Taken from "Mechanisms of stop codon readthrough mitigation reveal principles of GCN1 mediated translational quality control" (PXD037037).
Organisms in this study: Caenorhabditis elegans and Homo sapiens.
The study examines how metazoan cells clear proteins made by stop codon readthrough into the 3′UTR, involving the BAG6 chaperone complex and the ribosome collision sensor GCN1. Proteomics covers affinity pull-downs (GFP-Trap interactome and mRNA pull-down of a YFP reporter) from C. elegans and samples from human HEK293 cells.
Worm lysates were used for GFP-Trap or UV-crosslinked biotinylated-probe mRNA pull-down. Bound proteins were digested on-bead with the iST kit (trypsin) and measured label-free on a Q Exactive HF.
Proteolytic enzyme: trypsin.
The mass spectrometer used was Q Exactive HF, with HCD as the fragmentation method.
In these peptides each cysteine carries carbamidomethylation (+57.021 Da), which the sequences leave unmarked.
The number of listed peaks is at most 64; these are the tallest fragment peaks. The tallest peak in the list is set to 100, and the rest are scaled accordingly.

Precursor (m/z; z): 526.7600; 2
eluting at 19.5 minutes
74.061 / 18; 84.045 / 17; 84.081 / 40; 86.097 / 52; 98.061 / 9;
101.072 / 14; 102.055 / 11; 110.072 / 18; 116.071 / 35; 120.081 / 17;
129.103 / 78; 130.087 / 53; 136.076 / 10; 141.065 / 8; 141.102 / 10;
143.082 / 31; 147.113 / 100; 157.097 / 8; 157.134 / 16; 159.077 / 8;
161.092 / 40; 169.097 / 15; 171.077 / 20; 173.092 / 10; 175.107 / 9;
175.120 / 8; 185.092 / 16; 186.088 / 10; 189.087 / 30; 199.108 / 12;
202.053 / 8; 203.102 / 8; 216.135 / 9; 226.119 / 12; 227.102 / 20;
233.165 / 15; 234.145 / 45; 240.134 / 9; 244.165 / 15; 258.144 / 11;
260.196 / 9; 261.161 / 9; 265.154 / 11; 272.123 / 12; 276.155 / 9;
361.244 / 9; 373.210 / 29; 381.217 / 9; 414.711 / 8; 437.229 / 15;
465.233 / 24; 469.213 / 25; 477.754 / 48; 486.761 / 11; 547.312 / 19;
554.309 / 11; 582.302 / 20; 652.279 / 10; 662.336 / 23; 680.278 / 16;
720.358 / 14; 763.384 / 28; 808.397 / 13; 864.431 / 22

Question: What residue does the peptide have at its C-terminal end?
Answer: Lysine (K).

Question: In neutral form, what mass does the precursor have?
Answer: Using (m/z − 1.00728) × 2, the mass is 1051.505 Da.

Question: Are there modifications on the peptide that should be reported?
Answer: No, none.

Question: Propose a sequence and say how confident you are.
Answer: STTTDGETIK - firm

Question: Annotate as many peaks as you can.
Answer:
mz,ion
74.061,imm T
84.045,imm E-H2O
84.081,imm K-NH3
86.097,imm L/I
102.055,imm E
129.103,y1-H2O
130.087,y1-NH3
147.113,y1
161.092,a2
171.077,b2-H2O
189.087,b2
260.196,y2
265.154,y5-H2O++
272.123,b3-H2O
361.244,y3
547.312,y5
662.336,y6
763.384,y7
864.431,y8

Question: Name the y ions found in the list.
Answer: y1, y2, y3, y5, y6, y7 and y8.

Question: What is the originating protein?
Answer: N-alpha-acetyltransferase 40 (CELE_Y38A10A.7, Q95X11, Caenorhabditis elegans), residues 29 to 38.